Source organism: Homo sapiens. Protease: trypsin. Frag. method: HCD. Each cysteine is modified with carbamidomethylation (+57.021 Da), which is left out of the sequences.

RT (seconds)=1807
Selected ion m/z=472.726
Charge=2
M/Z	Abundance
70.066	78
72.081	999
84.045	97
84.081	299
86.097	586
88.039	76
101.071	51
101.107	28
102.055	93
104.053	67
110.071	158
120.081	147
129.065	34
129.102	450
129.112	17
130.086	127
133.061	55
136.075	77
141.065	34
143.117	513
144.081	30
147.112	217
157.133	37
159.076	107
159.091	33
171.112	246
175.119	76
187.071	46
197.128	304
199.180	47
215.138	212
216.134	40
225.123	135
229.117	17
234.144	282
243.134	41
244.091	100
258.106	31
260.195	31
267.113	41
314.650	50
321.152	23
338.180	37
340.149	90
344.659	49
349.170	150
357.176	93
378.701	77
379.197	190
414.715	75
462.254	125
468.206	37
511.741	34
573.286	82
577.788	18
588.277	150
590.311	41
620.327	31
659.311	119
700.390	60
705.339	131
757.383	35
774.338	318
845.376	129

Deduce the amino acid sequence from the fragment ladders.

The precursor is at m/z 472.726, its charge is 2+, and its neutral mass is 943.437 Da.

The y series goes from the C-terminus, and its starting value is water plus a proton (19.018):
y1 175.119: +156.101 = R
y2 338.180: +163.061 = Y
y4 588.277: +250.097 = possibly S + Y
y5 659.311: +71.034 = A
y6 774.338: +115.027 = tentatively D
y7 845.376: +71.038 = A
Delta (MH+ - last y): 99.07 = V

b series from the N-terminal end, starting value H+ (1.007):
b2 171.112: +170.105 = possibly A + V, or G + L/I
b 357.176: +186.064 = possibly W, or A + D, or E + G

Combined: VA[115.027]A[250.097]YR. These steps give only the mass of each gap.

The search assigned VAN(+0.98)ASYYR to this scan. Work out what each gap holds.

Gap 115.027 -> N(+0.98) (115.027)
Gap 250.097 -> SY (250.095)
The peptide's calculated mass is 943.440 Da.

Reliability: secure
Fragment assignments: 72.081 immonium V; 129.112 immonium R; 136.075 immonium Y; 143.117 a2; 171.112 b2; 175.119 y1; 258.106 int AN(+0.98)A; 321.152 y2-NH3; 338.180 y2; 340.149 b4-NH3; 357.176 b4; 588.277 y4; 659.311 y5; 774.338 y6; 845.376 y7